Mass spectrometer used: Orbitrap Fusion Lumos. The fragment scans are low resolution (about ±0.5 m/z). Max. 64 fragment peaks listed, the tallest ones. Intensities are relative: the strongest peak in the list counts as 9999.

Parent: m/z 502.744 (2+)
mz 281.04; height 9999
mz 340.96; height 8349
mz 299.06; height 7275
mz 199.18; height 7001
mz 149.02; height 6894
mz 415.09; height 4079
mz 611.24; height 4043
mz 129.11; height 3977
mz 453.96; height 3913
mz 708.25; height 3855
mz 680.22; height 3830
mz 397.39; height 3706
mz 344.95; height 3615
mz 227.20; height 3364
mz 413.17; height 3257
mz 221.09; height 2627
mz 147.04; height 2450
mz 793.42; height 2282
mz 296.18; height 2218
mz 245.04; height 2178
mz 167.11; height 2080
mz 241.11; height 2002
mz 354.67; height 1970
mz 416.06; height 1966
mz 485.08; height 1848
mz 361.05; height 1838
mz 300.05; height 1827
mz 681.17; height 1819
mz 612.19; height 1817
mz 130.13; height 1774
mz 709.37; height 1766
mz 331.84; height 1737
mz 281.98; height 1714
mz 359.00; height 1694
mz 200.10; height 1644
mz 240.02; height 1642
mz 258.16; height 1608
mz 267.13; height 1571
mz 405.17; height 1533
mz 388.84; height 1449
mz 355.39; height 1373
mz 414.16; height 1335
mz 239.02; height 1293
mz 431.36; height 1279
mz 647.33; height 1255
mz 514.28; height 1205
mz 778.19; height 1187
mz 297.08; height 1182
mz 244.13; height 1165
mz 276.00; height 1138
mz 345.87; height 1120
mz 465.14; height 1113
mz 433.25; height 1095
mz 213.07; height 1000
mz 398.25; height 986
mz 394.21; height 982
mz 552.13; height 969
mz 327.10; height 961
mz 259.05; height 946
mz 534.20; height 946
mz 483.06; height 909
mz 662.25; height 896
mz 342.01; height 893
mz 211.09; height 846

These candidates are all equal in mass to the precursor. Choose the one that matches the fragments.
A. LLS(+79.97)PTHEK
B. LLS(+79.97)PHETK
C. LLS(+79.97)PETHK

A
The matched b and y ions number 8 for A, 6 for B and 6 for C.

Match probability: 0.99
Identified fragments: 129.11 = y1-H2O | 147.04 = y1 | 199.18 = a2 | 227.20 = b2 | 276.00 = y2 | 296.18 = b3-H3PO4 | 394.21 = b3 | 397.39 = y7-H3PO4++ | 413.17 = y3 | 453.96 = prec-H3PO4++ | 514.28 = y4 | 611.24 = y5 | 612.19 = y5 13C | 680.22 = y6-H3PO4 | 681.17 = y6-H3PO4 13C | 778.19 = y6 | 793.42 = y7-H3PO4